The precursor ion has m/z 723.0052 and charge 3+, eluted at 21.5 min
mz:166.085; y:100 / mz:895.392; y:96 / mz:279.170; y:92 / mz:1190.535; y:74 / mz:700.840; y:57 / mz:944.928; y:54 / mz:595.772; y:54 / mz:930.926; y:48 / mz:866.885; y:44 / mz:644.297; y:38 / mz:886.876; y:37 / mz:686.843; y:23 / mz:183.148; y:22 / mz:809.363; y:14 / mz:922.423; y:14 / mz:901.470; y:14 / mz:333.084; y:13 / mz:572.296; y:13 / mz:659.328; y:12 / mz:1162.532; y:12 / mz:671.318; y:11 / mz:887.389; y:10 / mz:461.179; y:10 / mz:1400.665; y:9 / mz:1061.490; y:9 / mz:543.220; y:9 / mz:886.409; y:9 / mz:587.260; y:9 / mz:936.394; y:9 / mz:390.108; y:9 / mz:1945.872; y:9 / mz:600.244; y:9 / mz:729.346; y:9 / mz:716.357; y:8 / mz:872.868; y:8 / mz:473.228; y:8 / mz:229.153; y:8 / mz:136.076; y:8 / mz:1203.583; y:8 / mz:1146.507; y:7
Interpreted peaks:
166.085 y1
279.170 y2
333.084 int. GC(+57.02)D
390.108 int. GC(+57.02)DG
473.228 b4
543.220 int. PIGC(+57.02)D
572.296 b5
587.260 b10-NH3^2
595.772 b10^2
600.244 int. PIGC(+57.02)DG
644.297 b11^2
659.328 b6
700.840 b12^2
716.357 b7
729.346 b13^2
809.363 b14^2
866.885 b15^2
886.876 b16-NH3^2
895.392 b16^2
901.470 b8
944.928 b17^2
1061.490 b9
1190.535 b10
1400.665 b12
Candidate peptides:
1) RGVC(+57.02)VSGK(+57.02)C(+57.02)EPIGC(+57.02)DGVLF (90%)
Formula: C90H147N27O29S3
Monoisotopic mass: 2166.0020 Da
Mass error: -3.8 ppm
Observed mass: 2165.994 Da
Order not fixed by the main ion series: R1-C4

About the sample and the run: The sample is from Mus musculus. Proteins were digested with chymotrypsin. The peptide ions were fragmented by HCD; the mass spectrometer was Q Exactive.